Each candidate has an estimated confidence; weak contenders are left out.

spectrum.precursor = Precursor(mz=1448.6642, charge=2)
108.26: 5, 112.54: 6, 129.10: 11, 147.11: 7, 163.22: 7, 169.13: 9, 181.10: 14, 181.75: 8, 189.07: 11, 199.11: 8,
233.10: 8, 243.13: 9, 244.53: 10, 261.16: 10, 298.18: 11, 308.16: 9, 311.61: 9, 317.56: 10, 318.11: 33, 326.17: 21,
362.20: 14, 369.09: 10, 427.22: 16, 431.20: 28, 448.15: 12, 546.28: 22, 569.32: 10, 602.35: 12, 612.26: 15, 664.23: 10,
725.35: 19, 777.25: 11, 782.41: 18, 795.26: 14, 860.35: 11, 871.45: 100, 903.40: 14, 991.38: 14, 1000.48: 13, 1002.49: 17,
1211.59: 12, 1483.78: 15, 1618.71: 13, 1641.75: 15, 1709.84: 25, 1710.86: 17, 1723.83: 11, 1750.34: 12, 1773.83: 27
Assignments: 147.11 -> y1 +K, 261.16 -> y2 +N, 362.20 -> y3 +T, 782.41 -> y7, 1000.48 -> y9 +AM[Oxidation], 1618.71 -> y14, 189.07 -> b2 +GM, 318.11 -> b3 +E, 431.20 -> b4 +L, 129.10 -> y1-H2O, 1641.75 -> y15-CH4SO
Likeliest peptide: GMELIASENFVSDEVM[Oxidation]QAM[Oxidation]GSYLTNK [highly likely]
Molecular formula: C122H194N30O45S3
Protein's organism: Prevotella intermedia
Observed mass: 2895.314 Da
Apparently also in the isolation window: TMDC[Carbamidomethyl]TGEITLPEGIEM[Oxidation]VMPGDNVEIK [z=2] - 233.10 -> b2, 602.35 -> y5, 795.26 -> b7, 871.45 -> y8, 1002.49 -> y9, 1773.83 -> y16

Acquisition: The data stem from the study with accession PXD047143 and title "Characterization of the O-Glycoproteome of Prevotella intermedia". Derived from Prevotella intermedia ATCC 25611 = DSM 20706. Recorded for this sample: strain: ATCC 25611. The proteins underwent trypsin digestion. The experiment used Orbitrap Fusion Lumos as its mass spectrometer.